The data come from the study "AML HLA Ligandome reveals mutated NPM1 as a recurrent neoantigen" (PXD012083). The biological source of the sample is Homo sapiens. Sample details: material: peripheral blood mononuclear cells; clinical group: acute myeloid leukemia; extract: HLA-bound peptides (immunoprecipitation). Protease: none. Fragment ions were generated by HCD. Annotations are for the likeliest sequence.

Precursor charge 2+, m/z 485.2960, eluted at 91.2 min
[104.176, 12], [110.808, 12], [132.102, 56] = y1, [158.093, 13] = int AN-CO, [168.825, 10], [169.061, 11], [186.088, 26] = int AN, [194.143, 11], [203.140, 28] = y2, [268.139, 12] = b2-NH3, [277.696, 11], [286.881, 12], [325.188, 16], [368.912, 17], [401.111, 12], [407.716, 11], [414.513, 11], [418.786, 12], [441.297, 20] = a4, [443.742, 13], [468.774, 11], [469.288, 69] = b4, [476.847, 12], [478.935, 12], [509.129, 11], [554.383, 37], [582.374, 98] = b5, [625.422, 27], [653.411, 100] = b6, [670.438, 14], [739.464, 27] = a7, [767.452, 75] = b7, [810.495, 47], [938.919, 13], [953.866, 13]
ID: QRALLANAL
Confidence: almost certain
Mods: none; Formula: C42H76N14O12; Monoisotopic mass: 968.5767 Da; Explained intensity: 59%; Cleavages seen: 5 of 8; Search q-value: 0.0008